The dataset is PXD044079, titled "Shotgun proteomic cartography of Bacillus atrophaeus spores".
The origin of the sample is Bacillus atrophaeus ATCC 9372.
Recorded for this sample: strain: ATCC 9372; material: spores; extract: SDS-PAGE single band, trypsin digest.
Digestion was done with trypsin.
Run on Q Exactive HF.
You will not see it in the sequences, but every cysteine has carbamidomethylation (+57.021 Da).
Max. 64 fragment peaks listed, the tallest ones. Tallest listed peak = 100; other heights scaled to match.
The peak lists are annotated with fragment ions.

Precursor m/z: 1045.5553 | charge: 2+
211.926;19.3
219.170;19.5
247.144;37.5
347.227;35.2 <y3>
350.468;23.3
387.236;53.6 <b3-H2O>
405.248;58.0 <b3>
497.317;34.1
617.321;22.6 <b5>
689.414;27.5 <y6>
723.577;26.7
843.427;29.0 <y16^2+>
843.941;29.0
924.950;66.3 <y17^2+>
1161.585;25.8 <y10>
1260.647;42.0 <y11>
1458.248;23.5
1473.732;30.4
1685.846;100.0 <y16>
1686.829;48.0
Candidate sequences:
1. KLYPN(deam)GGVVEDEVTLQSIK | fairly high
Modifications: deamidation on N5; Molecular formula: C93H152N22O32; Calculated monoisotopic mass: 2089.0943 Da; Error: +0.8 ppm; Share of listed intensity explained: 61%; Bonds covered: 7 of 18; Protein: DNA-directed RNA polymerase subunit beta (rpoB, A0ABM5M3Q1); Protein's organism: Bacillus atrophaeus; Precursor neutral mass: 2089.096 Da; Stretches of unproven order: K1-L2, P4-N5, G6-V8, E10-V13, T14-Q16, S17-K19